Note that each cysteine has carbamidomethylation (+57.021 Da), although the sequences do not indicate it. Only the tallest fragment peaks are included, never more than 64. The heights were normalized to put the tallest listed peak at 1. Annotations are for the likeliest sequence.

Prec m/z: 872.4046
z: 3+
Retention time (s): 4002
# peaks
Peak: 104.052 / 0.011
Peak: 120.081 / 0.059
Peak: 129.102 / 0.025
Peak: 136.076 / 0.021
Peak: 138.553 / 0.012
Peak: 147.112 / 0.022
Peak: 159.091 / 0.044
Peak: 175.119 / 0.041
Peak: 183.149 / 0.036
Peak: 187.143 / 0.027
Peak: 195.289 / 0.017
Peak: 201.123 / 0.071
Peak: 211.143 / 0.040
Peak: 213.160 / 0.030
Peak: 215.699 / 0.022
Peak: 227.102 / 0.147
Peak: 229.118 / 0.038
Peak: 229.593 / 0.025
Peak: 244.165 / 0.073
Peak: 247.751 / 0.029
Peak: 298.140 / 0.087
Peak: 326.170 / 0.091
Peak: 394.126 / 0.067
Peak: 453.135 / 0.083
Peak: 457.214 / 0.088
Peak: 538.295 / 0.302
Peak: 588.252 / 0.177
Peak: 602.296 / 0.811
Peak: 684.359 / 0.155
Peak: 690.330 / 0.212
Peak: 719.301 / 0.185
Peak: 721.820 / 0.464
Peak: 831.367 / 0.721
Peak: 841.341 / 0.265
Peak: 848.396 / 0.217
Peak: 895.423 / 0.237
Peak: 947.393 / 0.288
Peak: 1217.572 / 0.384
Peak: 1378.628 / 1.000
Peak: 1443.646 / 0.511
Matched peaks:
* 1378.628 = y12-CH4SO+
* 602.296 = y5+
* 831.367 = y7+
* 721.820 = y12++
* 538.295 = y5-CH4SO+
* 947.393 = b8+
* 895.423 = y8-CH4SO+
* 588.252 = PEVMM internal
* 326.170 = b3+
* 298.140 = PEA internal
* 244.165 = y2+
* 201.123 = a2+
* 394.126 = MMM internal
* 159.091 = W immonium
* 229.118 = b2+
* 129.102 = y1-H2O+
* 147.112 = y1+
* 104.052 = M immonium
Interpretation: DLPEVMMMLIPEAWQNDPNM(+15.99)PK
Est. probability: 90%
Other contenders: none found
Mods: oxidation on M20 | Molecular formula: C114H179N27O35S4 | Theoretical neutral mass: 2614.1940 Da | Explained intensity: 63% | Cleavages seen: 8 of 21 | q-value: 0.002 | Observed mass: 2614.192 Da | Residues the ladder does not order: D1-L2, E4-M8, P11-Q15, N16-D17, P18-M20

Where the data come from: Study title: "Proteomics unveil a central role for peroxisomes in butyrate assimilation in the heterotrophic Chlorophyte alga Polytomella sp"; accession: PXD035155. The sample was sourced from Polytomella sp. SAG 198.80. Experimental condition: strain: SAG 198.80; material: cells; medium: HBP medium with butyrate (1 gC/L); time: exponential growth phase. Protease for the digest: trypsin. Acquisition was done on Q Exactive HF.